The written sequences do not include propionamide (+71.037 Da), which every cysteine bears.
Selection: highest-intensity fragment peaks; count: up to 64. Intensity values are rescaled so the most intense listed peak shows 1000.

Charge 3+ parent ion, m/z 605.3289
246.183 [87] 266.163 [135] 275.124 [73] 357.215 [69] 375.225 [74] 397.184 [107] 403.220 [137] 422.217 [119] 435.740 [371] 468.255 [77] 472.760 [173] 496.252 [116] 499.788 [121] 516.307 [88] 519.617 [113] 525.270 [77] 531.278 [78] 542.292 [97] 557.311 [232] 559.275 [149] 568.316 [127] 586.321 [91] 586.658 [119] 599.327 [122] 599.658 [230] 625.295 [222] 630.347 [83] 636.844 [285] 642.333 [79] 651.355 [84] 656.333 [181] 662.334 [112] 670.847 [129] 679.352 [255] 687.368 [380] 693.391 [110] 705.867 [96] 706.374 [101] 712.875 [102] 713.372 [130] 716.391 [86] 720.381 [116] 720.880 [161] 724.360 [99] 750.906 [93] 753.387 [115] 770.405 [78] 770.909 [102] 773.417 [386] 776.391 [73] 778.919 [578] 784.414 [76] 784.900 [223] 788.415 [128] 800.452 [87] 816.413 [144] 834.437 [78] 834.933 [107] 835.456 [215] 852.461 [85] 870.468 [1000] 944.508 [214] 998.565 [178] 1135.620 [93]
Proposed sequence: GSLGNIHHKPGGGQVEVK
ID confidence: 99%
Lower-ranked matches: none close
Molecular formula: C78H128N26O24; Calculated monoisotopic mass: 1812.9595 Da; Error: +3.0 ppm; Share of listed intensity explained: 79%; Bonds covered: 14 of 17; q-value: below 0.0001; Species: Homo sapiens; Cleavage: one end was not made by the enzyme; Residues whose order the peaks leave open: G4-N5, G12-Q14
Annotation:
mz,ion
870.468,y9
778.919,y15^2
773.417,y8
435.740,y9^2
636.844,y12^2
679.352,b7
557.311,y16^3
599.658,prec-17^3
784.900,b16^2
835.456,y16^2
944.508,b9
998.565,y10
472.760,b9^2
720.880,b15^2 iso1
816.413,b8
403.220,internal HHK
266.163,internal HK
670.847,b14^2
788.415,a8
568.316,y11^2
599.327,prec-18^3
499.788,y10^2
422.217,internal GNIH
586.658,y17^3 iso1
496.252,internal PGGGQV
720.381,b15^2
519.617,y15^3
662.334,b7-17
693.391,y13^2
397.184,internal PGGGQ
834.933,b17^2 iso1
770.909,y15-17^2 iso1
542.292,b6
1135.620,y11
586.321,y17^3
516.307,internal IHHK
246.183,y2
716.391,y7
852.461,y9-18
651.355,a7
770.405,y15-17^2
834.437,b17^2
525.270,b6-17
375.225,y3
776.391,b16-17^2
275.124,internal HH
357.215,y3-18

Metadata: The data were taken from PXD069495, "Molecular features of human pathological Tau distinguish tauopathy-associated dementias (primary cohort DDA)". The analysed material came from Homo sapiens. Experimental condition: material: cerebral cortex; clinical group: Alzheimer disease; extract: sarkosyl-insoluble fraction. The proteins had been digested by trypsin. Acquisition was done on timsTOF Pro.